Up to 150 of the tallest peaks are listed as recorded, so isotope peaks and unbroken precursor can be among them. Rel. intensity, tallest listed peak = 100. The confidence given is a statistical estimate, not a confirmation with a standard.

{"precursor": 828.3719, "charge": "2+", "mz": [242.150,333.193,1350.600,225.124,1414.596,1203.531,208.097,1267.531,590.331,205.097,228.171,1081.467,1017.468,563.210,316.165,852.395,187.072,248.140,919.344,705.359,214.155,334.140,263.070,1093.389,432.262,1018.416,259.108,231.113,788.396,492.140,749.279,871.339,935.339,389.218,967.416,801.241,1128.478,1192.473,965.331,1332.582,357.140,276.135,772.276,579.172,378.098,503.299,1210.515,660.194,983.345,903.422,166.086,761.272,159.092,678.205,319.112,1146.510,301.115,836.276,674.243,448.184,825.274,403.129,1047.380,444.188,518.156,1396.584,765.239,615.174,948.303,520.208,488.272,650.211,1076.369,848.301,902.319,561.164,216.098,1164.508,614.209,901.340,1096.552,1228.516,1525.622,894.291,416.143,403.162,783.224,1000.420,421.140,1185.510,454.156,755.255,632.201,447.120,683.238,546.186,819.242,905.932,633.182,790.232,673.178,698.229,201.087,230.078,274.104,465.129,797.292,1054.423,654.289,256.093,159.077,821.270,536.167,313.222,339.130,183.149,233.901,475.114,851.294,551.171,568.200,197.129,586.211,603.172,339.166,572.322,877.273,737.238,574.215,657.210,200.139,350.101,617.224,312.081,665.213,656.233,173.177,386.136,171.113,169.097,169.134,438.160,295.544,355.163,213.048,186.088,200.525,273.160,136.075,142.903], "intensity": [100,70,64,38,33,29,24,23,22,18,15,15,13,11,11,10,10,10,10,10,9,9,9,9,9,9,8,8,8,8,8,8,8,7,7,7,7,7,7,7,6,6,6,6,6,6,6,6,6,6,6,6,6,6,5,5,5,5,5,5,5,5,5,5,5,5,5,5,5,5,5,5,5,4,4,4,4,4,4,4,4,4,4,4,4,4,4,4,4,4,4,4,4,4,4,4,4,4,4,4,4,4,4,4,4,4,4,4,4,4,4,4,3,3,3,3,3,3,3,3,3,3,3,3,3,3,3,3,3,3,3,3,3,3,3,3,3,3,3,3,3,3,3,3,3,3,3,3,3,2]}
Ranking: {"IQFGENDM[Oxidation]DSAVKW": "99%"}
Mods: oxidation on M8
Formula: C72H106N18O25S
Calculated mass: 1654.7297 Da
Explained intensity: 57%
Backbone bonds with an ion: 12 of 13
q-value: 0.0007
Protein: Elongation factor Ts, mitochondrial (tsfm-1, Q20819)
Position in protein: 49-62
Taxon: Caenorhabditis elegans
Measured neutral mass: 1654.729 Da
Ions assigned: SA internal 159.077, W immonium 159.092, AV internal 171.113, GE internal 187.072, y1 205.097, a2 214.155, b2-17 225.124, VK internal 228.171, ND internal 230.078, b2 242.150, QF-28 internal 248.140, DSA-18 internal 256.093, DM[Oxidation] internal 263.070, DSA internal 274.104, QF internal 276.135, GEN internal 301.115, y2-17 316.165, y2 333.193, FGE internal 334.140, M[Oxidation]DS internal 350.101, DM[Oxidation]D internal 378.098, b3 389.218, GEND internal 416.143, M[Oxidation]DSA internal 421.140, y3 432.262, FGEN internal 448.184, DM[Oxidation]DS internal 465.129, NDM[Oxidation]D internal 492.140, y4 503.299, y5-18 572.322, y5 590.331, y6 705.359, y7-64 788.396, y7 852.395, y8-64 903.422, y8 967.416, y9-64 1017.468, y9 1081.467, y10-64 1146.510, y11-64 1203.531, y10 1210.515, y11 1267.531, y12-64 1350.600, y12-18 1396.584, y12 1414.596, y13-17 1525.622

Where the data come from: The sample was sourced from Caenorhabditis elegans. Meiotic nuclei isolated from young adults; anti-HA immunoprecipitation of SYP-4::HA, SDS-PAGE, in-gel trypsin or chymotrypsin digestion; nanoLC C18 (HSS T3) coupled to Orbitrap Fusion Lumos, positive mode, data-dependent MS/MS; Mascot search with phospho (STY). Recorded for this sample: strain: syp-4::ha(ie29); gfp::cosa-1(meIs8); genotype: HA-tagged SYP-4, GFP-tagged COSA-1; material: meiotic nuclei from germline; time: young adult (48 hours after L1); medium: peptone-enriched nematode growth medium with E. coli OP50; treatment: bait: anti-HA antibody (SYP-4::HA); extract: anti-HA immunoprecipitation, in-gel digestion. Digestion of the proteins employed chymotrypsin.